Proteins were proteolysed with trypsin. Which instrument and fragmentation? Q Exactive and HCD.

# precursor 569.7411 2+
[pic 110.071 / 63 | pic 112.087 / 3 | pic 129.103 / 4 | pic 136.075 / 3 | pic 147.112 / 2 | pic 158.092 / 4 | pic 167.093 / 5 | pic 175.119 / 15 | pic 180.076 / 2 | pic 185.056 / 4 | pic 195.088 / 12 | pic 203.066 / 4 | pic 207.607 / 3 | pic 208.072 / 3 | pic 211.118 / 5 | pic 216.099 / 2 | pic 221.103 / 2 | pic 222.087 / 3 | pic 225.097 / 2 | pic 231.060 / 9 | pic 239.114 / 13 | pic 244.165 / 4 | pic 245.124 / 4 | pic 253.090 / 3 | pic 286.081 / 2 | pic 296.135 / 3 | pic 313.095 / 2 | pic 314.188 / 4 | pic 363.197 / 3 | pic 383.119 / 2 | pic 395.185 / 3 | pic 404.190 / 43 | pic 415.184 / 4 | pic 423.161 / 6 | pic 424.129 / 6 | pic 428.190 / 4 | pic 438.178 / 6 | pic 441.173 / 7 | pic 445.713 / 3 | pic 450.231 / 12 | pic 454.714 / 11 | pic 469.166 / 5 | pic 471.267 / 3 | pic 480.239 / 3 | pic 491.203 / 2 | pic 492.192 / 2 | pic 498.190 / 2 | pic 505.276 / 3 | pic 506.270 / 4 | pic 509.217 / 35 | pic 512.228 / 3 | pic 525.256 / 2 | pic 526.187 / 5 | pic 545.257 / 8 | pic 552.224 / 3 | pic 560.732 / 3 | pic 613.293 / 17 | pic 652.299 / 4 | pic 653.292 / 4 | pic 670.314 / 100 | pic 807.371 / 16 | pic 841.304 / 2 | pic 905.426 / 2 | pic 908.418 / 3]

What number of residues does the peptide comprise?
10 residues in total.

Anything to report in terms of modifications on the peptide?
No, none to report.

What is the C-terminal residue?
The residue is arginine (R).

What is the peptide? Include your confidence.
{"DDTHGYSTSR": "very strong"}

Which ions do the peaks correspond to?
| m/z | ion |
|---|---|
| 110.07 | imm H |
| 112.09 | imm R-NH3 |
| 136.08 | imm Y |
| 158.09 | y1-NH3 |
| 167.09 | internal HG-CO |
| 175.12 | y1 |
| 195.09 | internal HG |
| 203.07 | a2 |
| 211.12 | internal TH-CO |
| 221.10 | internal TH-H2O |
| 231.06 | b2 |
| 239.11 | internal TH |
| 245.12 | y2-NH3 |
| 296.14 | internal THG |
| 363.20 | y3 |
| 395.19 | y7-H2O(2+) |
| 404.19 | y7(2+) |
| 441.17 | a4 |
| 445.71 | y8-H2O(2+) |
| 450.23 | y4 |
| 454.71 | y8(2+) |
| 469.17 | b4 |
| 498.19 | a5 |
| 512.23 | y9(2+) |
| 526.19 | b5 |
| 560.73 | p-H2O(2+) |
| 613.29 | y5 |
| 652.30 | y6-H2O |
| 653.29 | y6-NH3 |
| 670.31 | y6 |
| 807.37 | y7 |
| 908.42 | y8 |

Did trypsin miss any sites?
No missed cleavages.

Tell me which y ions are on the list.
y1, y3, y4, y5, y6, y7, y8 and y9.